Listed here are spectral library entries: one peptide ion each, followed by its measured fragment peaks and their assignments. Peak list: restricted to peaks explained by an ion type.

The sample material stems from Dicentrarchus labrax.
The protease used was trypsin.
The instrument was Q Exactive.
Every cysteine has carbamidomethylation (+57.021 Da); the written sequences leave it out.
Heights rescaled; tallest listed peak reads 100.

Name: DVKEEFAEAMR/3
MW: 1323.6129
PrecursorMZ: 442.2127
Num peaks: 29
102.06 20 imm E
104.05 8 imm M
120.08 100 imm F
158.09 15 y1-NH3
173.09 6 int. AE-CO
175.12 31 y1
187.11 31 a2
189.10 3 y3(2+)
201.09 8 int. AE
203.09 5 int. AM
240.13 5 int. KE-H2O
258.14 4 int. KE
289.13 7 y2-NH3
306.16 9 y2
325.19 5 b3-H2O
360.17 4 y3-NH3
377.20 48 y3
387.19 4 int. KEE
454.23 6 b4-H2O
472.24 4 b4
488.23 13 y4-H2O
506.24 48 y4
534.25 6 int. KEEF
555.77 3 y9(2+)
559.27 5 y5-H2O
577.28 24 y5
583.27 4 b5-H2O
601.28 17 b5
748.35 6 b6
Match probability: 99%